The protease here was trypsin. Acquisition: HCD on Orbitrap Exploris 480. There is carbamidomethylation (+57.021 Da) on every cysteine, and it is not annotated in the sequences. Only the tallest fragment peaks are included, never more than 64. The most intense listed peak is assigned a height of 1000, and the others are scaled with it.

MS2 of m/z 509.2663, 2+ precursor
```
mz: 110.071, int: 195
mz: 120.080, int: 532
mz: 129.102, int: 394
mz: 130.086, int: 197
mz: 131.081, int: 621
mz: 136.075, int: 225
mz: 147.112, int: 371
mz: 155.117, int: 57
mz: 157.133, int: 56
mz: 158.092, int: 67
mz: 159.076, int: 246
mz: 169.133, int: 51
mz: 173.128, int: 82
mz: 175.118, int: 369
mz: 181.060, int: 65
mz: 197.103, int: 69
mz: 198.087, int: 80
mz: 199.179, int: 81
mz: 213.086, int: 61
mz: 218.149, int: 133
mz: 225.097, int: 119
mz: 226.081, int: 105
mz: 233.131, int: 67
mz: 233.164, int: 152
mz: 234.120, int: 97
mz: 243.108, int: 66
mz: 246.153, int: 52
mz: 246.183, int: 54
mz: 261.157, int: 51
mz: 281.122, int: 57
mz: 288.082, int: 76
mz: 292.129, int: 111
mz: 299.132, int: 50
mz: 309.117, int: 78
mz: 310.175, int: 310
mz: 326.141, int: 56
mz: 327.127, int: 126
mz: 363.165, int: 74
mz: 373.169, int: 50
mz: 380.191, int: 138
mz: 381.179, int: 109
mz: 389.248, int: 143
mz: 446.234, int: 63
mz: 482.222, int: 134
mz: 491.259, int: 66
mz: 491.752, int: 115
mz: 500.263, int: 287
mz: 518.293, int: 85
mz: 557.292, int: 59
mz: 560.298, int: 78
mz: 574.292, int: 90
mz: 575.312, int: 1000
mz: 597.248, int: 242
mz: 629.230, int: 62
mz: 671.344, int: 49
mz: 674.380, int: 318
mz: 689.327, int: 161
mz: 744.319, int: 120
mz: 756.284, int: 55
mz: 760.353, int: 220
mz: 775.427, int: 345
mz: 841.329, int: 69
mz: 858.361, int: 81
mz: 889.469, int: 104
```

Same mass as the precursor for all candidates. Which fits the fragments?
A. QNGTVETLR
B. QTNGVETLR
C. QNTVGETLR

Choice C (QNTVGETLR). b and y ions that find a matching peak: 6 for A, 5 for B and 8 for C.

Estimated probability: 99%
Marked peaks:
ion	m/z
y1-NH3	158.09
y1	175.12
b2-H2O	225.10
b2-NH3	226.08
b2	243.11
b3-H2O	326.14
b3-NH3	327.13
y3	389.25
parent-H2O++	500.26
y4	518.29
y5	575.31
y6	674.38
y7	775.43
y8	889.47